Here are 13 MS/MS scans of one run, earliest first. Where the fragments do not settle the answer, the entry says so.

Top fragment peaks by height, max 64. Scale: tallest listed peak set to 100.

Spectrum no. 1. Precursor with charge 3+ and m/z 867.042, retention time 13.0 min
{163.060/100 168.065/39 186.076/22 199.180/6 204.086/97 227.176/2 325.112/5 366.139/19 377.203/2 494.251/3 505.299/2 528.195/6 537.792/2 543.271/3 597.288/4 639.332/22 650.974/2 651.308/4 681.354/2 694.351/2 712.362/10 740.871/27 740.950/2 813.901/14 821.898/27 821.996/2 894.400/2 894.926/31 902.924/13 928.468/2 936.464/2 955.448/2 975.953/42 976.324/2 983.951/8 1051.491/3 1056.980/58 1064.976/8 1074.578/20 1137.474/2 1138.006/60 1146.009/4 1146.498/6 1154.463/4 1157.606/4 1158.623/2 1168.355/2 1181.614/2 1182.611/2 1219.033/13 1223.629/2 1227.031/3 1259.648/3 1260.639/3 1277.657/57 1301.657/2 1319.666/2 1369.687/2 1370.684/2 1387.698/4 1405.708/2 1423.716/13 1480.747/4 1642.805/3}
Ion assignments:
mz,ion
377.203,y3 +TEK
505.299,y4 +K
227.176,b2 +LI
928.468,b8
681.354,b6-NH3
199.180,a2
168.065,HexNAc-2H2O oxonium
186.076,HexNAc-H2O oxonium
204.086,HexNAc oxonium
366.139,HexHexNAc oxonium
494.251,Y2+++
528.195,Hex2HexNAc oxonium
537.792,Y0++
639.332,Y1++
712.362,Y1+Fuc++
740.871,Y2++
813.901,Y2+Fuc++
821.898,Y3++
902.924,Y4++
983.951,Y5++
1074.578,Y0
1277.657,Y1
1423.716,Y1+Fuc
1480.747,Y2
1642.805,Y3
Sequences that fit:
1. LIDNN[+1524.5336]KTEK (fairly high)
Mods: an N-glycan of composition HexNAc2Hex6Fuc1 on N5
Monoisotopic mass: 2598.1053 Da
Intensity explained: 52%
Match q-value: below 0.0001

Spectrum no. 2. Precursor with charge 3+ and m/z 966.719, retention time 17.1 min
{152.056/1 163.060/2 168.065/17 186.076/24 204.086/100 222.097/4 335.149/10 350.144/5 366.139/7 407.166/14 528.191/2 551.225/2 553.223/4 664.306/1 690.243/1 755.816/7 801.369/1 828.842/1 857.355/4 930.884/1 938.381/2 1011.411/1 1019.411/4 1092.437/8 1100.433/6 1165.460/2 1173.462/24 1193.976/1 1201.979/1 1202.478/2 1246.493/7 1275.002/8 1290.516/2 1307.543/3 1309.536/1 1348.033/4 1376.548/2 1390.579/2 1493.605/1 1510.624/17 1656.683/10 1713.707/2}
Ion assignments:
mz,ion
335.149,y2 +C[+57.0215]R
551.225,y4 +TD
664.306,y5 +I
801.369,y6 +H
168.065,HexNAc-2H2O oxonium
186.076,HexNAc-H2O oxonium
204.086,HexNAc oxonium
366.139,HexHexNAc oxonium
528.191,Hex2HexNAc oxonium
755.816,Y1++
828.842,Y1+Fuc++
857.355,Y2++
938.381,Y3++
1019.411,Y4++
1100.433,Y5++
1307.543,Y0
1510.624,Y1
1656.683,Y1+Fuc
1713.707,Y2
Sequences that fit:
1. SNSSMHITDC[+57.0215]R, glycosylated (about 1591 Da of glycan, composition uncertain) (fairly high)

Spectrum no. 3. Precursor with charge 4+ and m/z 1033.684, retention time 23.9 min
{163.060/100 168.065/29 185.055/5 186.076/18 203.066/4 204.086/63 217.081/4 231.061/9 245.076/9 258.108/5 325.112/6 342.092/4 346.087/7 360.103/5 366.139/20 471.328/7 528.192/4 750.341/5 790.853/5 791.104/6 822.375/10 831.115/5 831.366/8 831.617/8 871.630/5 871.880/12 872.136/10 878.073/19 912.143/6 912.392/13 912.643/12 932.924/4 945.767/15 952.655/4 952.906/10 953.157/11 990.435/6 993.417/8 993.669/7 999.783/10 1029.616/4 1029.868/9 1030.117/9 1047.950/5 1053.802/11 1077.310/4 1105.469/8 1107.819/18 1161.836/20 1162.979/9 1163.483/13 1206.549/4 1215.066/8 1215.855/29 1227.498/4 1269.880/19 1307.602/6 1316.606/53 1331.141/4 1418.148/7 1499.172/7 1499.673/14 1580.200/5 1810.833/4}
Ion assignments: no ion series assigned
Sequences that fit: unidentified

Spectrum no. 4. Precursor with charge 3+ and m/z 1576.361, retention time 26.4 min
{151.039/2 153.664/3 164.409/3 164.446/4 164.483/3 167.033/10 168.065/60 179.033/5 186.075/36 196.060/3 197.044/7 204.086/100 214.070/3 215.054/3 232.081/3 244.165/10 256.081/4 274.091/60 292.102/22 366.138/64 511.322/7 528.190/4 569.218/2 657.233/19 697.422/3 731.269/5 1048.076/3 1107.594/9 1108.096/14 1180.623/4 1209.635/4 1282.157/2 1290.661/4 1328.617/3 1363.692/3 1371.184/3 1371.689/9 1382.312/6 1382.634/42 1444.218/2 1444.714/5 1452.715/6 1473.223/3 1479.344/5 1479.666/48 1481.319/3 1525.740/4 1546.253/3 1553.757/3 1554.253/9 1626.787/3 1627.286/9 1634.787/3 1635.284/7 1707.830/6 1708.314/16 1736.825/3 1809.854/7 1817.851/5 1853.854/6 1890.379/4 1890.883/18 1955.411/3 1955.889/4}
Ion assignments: no ion series assigned
Sequences that fit: not identified

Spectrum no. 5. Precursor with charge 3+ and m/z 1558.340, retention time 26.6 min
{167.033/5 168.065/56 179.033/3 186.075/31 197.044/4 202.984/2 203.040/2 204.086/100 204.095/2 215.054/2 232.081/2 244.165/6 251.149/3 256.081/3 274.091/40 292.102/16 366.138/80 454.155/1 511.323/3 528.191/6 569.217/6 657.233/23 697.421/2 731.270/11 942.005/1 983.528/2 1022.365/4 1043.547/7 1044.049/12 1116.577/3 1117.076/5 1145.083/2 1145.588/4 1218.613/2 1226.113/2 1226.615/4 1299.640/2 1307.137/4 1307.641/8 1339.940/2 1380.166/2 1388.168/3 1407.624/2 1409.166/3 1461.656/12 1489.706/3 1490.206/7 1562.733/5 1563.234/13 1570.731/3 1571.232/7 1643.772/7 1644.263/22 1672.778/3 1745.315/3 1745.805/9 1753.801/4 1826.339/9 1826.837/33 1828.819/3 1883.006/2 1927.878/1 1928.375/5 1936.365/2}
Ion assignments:
mz,ion
244.165,y2 +PK
511.323,y5 +GPL
697.421,y7 +SV
251.149,b2 +LH
168.065,HexNAc-2H2O oxonium
186.075,HexNAc-H2O oxonium
204.086,HexNAc oxonium
274.091,NeuAc-H2O oxonium
292.102,NeuAc oxonium
366.138,HexHexNAc oxonium
528.191,Hex2HexNAc oxonium
657.233,HexHexNAcNeuAc oxonium
942.005,Y0++
1043.547,Y1++
1116.577,Y1+Fuc++
1145.083,Y2++
1226.113,Y3++
1307.137,Y4++
1388.168,Y5++
1883.006,Y0
1044.049,Y1++ 13C
1117.076,Y1+Fuc++ 13C
1145.588,Y2++ 13C
1226.615,Y3++ 13C
1307.641,Y4++ 13C
Sequences that fit:
1. LHINHNN[+2789.9993]LTESVGPLPK (fairly high)
Mods: an N-glycan of composition HexNAc6Hex7Fuc1NeuAc1 on N7
Monoisotopic mass: 4672.0054 Da
Intensity explained: 67%
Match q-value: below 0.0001

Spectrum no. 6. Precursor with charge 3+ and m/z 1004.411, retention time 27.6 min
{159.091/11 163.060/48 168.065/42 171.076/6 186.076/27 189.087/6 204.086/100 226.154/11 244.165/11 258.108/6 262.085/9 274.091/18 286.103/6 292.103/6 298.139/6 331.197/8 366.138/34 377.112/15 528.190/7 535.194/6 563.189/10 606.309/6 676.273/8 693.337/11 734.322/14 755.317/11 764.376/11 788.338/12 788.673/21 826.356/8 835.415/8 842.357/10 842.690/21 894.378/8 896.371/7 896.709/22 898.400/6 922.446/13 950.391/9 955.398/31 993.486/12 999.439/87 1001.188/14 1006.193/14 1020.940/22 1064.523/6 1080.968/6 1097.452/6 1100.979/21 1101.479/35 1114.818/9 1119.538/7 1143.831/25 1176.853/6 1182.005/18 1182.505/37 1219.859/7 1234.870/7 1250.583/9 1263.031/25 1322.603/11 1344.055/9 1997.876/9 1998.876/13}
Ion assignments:
mz,ion
894.378,y8
262.085,b2 +TC[+57.0215]
377.112,b3 +D
563.189,b4 +W
676.273,b5 +L
755.317,b6-H2O
535.194,a4
168.065,HexNAc-2H2O oxonium
186.076,HexNAc-H2O oxonium
204.086,HexNAc oxonium
366.138,HexHexNAc oxonium
528.190,Hex2HexNAc oxonium
734.322,Y2+++
788.338,Y3+++
842.357,Y4+++
896.371,Y5+++
999.439,Y1++
1100.979,Y2++
1182.005,Y3++
1263.031,Y4++
1344.055,Y5++
1997.876,Y1
226.154,int(PK)
159.091,W immonium
788.673,Y3+++ 13C
842.690,Y4+++ 13C
1101.479,Y2++ 13C
1182.505,Y3++ 13C
1998.876,Y1 13C
Sequences that fit:
1. TC[+57.0215]DWLPKPNMSASC[+57.0215]K carrying about 1216 Da of N-glycan of unsettled composition (fairly high)

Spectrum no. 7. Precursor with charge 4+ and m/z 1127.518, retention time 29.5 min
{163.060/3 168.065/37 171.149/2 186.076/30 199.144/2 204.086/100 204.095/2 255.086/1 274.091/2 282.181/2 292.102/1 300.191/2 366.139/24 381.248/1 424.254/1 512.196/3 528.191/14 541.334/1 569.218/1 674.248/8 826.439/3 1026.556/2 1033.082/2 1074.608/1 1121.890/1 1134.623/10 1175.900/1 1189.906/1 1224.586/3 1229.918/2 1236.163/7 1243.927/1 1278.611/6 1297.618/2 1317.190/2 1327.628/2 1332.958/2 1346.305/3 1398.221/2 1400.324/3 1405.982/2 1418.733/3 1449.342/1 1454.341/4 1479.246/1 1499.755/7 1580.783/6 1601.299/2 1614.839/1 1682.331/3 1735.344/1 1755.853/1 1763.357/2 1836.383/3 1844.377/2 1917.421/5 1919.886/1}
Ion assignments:
mz,ion
826.439,y7
1026.556,y9 +SI
199.144,b2 +VV
300.191,b3 +T
541.334,b6 +VAA
282.181,b3-H2O
381.248,b4-H2O
171.149,a2
168.065,HexNAc-2H2O oxonium
186.076,HexNAc-H2O oxonium
204.086,HexNAc oxonium
366.139,HexHexNAc oxonium
512.196,HexHexNAcFuc oxonium
528.191,Hex2HexNAc oxonium
1033.082,Y0++
1134.623,Y1++
1236.163,Y2++
1317.190,Y3++
1398.221,Y4++
1479.246,Y5++
Sequences that fit:
1. VVTVAALGTNISIHKDEIGK with an N-glycan of about 2442 Da, composition not settled (fairly high)

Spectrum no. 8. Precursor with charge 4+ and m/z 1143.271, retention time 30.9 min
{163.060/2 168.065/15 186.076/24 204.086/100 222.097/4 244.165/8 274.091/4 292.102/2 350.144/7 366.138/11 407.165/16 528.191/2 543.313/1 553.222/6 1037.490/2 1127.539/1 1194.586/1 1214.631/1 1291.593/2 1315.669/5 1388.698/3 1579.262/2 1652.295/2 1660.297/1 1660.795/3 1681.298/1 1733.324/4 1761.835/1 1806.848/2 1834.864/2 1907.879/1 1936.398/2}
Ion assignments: no ion series assigned
Sequences that fit: unassigned

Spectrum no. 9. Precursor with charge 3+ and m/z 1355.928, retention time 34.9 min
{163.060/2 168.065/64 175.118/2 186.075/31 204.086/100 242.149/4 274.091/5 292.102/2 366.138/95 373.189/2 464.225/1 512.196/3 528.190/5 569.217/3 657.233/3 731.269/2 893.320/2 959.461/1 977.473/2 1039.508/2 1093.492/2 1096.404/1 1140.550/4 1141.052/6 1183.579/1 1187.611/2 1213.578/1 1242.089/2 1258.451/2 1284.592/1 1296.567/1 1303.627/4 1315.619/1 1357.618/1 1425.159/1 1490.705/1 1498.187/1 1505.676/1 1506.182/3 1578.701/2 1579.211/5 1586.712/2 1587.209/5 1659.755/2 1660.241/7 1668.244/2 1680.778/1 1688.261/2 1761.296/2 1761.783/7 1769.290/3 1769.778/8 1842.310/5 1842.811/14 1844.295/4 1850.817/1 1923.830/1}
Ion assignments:
mz,ion
175.118,y1 +R
464.225,y4 +SMA
242.149,b2 +IQ
373.189,b3 +M
977.473,b9
1187.611,b11 +PL
959.461,b9-H2O
168.065,HexNAc-2H2O oxonium
186.075,HexNAc-H2O oxonium
204.086,HexNAc oxonium
366.138,HexHexNAc oxonium
528.190,Hex2HexNAc oxonium
1140.550,Y1++
1242.089,Y2++
1141.052,Y1++ 13C
Sequences that fit:
1. IQMLSFAGEPLPQNSSMAR plus an N-glycan near 1988 Da; its composition is open, taking the precursor as the M+1 isotope peak (fairly high)

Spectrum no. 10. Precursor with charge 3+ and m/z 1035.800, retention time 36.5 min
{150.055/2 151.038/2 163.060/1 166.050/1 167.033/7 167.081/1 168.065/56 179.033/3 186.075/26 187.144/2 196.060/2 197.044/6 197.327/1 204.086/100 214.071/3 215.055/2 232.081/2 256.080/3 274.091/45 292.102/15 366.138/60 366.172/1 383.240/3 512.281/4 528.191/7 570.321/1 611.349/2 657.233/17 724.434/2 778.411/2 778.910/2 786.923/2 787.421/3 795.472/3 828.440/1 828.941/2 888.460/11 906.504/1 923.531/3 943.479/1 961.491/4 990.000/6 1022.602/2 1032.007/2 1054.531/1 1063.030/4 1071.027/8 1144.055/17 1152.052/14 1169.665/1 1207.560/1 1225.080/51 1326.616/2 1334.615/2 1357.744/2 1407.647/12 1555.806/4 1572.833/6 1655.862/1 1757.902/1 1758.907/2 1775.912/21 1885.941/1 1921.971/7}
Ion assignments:
mz,ion
383.240,y3 +HVK
512.281,y4 +E
611.349,y5 +V
724.434,y6 +L
795.472,y7 +A
923.531,y8 +Q
1022.602,y9 +V
1169.665,y10 +F
1357.744,y12 +ST
906.504,y8-NH3
168.065,HexNAc-2H2O oxonium
186.075,HexNAc-H2O oxonium
204.086,HexNAc oxonium
274.091,NeuAc-H2O oxonium
292.102,NeuAc oxonium
366.138,HexHexNAc oxonium
528.191,Hex2HexNAc oxonium
657.233,HexHexNAcNeuAc oxonium
786.923,Y0++
888.460,Y1++
961.491,Y1+Fuc++
990.000,Y2++
1063.030,Y2+Fuc++
1071.027,Y3++
1152.052,Y4++
1572.833,Y0
1775.912,Y1
1921.971,Y1+Fuc
787.421,Y0++ 13C
Sequences that fit:
1. TN[+1532.5499]STFVQALVEHVK (fairly high)
Mods: an N-glycan of composition HexNAc3Hex3Fuc1NeuAc1 on N2
Monoisotopic mass: 3104.3807 Da
Intensity explained: 75%
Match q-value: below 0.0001

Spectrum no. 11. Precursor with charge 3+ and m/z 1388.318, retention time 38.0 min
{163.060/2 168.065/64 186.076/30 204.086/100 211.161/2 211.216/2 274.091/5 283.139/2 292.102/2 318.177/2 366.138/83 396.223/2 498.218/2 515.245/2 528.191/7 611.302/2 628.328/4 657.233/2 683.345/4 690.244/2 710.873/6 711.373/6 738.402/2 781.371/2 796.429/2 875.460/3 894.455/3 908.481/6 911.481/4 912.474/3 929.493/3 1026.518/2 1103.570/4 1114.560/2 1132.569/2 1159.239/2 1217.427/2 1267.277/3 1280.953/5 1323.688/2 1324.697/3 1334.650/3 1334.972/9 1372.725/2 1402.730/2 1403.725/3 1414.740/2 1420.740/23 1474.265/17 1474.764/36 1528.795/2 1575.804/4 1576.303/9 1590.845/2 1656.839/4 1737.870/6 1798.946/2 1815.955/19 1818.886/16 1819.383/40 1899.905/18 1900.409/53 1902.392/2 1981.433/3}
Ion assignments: no ion series assigned
Sequences that fit: unidentified

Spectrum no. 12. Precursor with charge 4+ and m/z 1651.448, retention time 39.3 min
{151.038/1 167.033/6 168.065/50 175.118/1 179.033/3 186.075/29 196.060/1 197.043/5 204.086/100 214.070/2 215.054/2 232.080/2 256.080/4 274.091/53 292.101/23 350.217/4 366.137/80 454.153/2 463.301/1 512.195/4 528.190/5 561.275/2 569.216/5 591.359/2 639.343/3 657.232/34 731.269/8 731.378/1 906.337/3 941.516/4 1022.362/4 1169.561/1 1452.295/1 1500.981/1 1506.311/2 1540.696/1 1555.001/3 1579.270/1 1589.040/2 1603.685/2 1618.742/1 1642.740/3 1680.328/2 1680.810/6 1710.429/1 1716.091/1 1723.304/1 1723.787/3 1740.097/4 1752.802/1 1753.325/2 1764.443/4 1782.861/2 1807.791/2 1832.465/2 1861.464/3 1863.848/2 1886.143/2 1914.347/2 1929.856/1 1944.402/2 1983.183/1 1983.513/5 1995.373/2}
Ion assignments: no ion series assigned
Sequences that fit: no reliable match

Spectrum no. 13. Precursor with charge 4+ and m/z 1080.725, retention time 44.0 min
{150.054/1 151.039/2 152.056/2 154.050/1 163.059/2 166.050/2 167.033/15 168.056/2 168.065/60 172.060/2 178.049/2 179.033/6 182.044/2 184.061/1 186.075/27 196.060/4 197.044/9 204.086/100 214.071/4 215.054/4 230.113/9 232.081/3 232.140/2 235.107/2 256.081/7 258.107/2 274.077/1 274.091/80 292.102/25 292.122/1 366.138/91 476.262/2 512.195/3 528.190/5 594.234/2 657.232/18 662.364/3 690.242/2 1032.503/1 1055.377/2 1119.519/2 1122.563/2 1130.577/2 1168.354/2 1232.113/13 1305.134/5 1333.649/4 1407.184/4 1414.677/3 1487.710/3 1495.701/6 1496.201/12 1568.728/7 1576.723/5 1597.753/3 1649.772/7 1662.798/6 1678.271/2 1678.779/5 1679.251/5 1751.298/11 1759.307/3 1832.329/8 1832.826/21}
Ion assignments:
mz,ion
232.140,y2 +GR
476.262,y4 +ML
662.364,y6 +SV
235.107,b2 +AY
168.065,HexNAc-2H2O oxonium
186.075,HexNAc-H2O oxonium
204.086,HexNAc oxonium
274.091,NeuAc-H2O oxonium
292.102,NeuAc oxonium
366.138,HexHexNAc oxonium
512.195,HexHexNAcFuc oxonium
528.190,Hex2HexNAc oxonium
657.232,HexHexNAcNeuAc oxonium
1130.577,Y0++
1232.113,Y1++
1305.134,Y1+Fuc++
1333.649,Y2++
1414.677,Y3++
1495.701,Y4++
1576.723,Y5++
230.113,int(QE-CO)
258.107,int(QE)
1496.201,Y4++ 13C
Sequences that fit:
1. AYIQEFQEFSKN[+2059.7349]ISVMLGR (fairly high)
Mods: an N-glycan of composition HexNAc4Hex5Fuc1NeuAc1 on N12
Monoisotopic mass: 4318.8707 Da
Intensity explained: 73%
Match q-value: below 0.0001

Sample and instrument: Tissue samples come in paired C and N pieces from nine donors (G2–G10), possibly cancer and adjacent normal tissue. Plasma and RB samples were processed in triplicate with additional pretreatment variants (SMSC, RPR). Protein cleavage by trypsin. The data were collected using HCD fragmentation.